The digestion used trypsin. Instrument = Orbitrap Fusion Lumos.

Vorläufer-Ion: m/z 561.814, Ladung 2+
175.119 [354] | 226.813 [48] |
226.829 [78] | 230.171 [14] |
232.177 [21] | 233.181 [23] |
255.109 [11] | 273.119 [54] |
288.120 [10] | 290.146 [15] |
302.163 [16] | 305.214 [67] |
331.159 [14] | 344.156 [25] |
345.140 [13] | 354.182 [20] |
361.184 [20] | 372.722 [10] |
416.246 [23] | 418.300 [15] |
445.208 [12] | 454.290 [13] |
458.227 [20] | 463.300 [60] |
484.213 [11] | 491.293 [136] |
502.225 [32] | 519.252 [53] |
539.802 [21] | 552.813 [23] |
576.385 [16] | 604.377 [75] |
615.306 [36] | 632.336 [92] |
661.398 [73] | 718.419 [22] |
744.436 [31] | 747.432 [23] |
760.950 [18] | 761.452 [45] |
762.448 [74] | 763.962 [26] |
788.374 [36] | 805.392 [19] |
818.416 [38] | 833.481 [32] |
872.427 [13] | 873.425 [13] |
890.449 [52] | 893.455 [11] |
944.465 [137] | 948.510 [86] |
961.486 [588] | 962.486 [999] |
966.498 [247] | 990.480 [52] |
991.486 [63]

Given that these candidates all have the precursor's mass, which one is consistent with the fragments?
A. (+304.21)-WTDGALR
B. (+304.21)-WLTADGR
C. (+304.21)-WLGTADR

Choice C ((+304.21)-WLGTADR). Matched b and y ions by option: 4 for A, 6 for B and 11 for C.

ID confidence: secure, 99%
Marked peaks:
175.119,y1
290.146,y2
361.184,y3
519.252,y5
632.336,y6
491.293,b1
604.377,b2
661.398,b3
762.448,b4
833.481,b5
948.510,b6
273.119,y2-NH3
344.156,y3-NH3
445.208,y4-NH3
502.225,y5-NH3
615.306,y6-NH3
744.436,b4-H2O
463.300,a1
576.385,a2
552.813,prec-H2O²⁺
288.120,TAD internal
345.140,GTAD internal
305.214,tag ion